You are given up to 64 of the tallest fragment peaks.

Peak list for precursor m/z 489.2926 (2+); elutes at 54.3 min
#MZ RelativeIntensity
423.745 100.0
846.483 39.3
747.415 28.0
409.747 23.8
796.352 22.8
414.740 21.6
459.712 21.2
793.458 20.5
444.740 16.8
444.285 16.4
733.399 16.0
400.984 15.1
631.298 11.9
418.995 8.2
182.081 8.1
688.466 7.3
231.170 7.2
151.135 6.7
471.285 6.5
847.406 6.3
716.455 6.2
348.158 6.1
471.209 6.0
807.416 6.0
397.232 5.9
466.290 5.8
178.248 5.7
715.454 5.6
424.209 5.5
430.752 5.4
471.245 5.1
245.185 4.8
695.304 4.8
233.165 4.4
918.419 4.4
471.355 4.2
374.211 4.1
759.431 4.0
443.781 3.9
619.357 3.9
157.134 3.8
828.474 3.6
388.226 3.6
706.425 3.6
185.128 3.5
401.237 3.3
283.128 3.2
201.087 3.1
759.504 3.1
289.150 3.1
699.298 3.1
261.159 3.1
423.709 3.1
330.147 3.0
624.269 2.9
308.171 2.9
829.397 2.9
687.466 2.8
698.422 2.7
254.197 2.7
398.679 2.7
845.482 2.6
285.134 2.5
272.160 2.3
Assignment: AHVPTLQVL (80%); alternatively ALSPHNILL (10%)
The fragments do not clearly separate these candidates.
Precursor neutral mass: 976.571 Da
Interpreted peaks (first sequence): 231.170 y2, 308.171 b3, 619.357 b6, 747.415 b7, 374.211 b7²⁺, 846.483 b8, 423.745 b8²⁺, 828.474 b8-H2O, 414.740 b8-H2O²⁺

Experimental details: The sample analysed here came from Homo sapiens. Sample details: material: CD34-enriched hematopoietic progenitor cells from mobilized blood; clinical group: benign (no hematological malignancy); extract: HLA class I peptides (W6/32 immunoaffinity); method: nano-LC-MS/MS, Orbitrap Fusion Lumos, CID, positive. No protease step here; the peptides were measured undigested. Fragmentation method: CID.